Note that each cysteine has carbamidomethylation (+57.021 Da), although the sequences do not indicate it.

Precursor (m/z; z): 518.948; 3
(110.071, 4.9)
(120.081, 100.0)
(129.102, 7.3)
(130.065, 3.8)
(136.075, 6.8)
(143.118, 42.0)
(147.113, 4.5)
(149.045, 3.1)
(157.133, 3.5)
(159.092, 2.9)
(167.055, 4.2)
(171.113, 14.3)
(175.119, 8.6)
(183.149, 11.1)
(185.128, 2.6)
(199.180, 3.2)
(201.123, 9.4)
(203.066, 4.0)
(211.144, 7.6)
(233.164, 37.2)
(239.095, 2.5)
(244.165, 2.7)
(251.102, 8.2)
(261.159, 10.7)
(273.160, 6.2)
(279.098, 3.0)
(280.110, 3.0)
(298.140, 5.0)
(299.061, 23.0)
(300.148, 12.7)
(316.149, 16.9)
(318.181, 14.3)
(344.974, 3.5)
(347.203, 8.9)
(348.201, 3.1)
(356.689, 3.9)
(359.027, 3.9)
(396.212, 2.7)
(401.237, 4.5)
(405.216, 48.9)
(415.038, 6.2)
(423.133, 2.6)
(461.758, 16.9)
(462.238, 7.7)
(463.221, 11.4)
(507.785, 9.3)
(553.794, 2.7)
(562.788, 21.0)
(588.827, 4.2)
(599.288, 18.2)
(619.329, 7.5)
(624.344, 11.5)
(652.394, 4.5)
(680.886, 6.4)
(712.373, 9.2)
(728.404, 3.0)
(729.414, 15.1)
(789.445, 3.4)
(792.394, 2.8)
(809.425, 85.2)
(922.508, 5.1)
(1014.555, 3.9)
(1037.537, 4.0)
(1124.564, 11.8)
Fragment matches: 175.12 (y1 +R); 347.20 (y3 +AT); 599.29 (y5 +HD); 300.15 (y5 2+); 712.37 (y6 +L); 356.69 (y6 2+); 809.43 (y7 +P); 405.22 (y7 2+); 922.51 (y8 +I); 461.76 (y8 2+); 1037.54 (y9 +D); 1124.56 (y10 +S); 562.79 (y10 2+); 619.33 (y11 2+ +I); 171.11 (b2 +GL); 318.18 (b3 +F); 792.39 (y7-NH3); 396.21 (y7-H2O 2+); 143.12 (a2); 183.15 (internal IP-CO); 201.12 (internal IS); 203.07 (internal SD); 211.14 (internal IP); 233.16 (internal LF-CO); 261.16 (internal LF); 298.14 (internal ISD-H2O); 316.15 (internal ISD); 348.20 (internal PLH); 463.22 (internal FISD); 110.07 (immonium H); 120.08 (immonium F)
Call: GLFISDIPLHDATR
Assignment confidence: firm, 99%
Other contenders: -
Modifications: none; Monoisotopic mass: 1553.8202 Da; Bond coverage: 10 of 13; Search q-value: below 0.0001; Source protein: guanylate cyclase (A0A7M7G4L7); Taxon: Nasonia vitripennis

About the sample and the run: The material is from Nasonia vitripennis. Digestion protease: trypsin. Analysis was carried out on Q Exactive HF.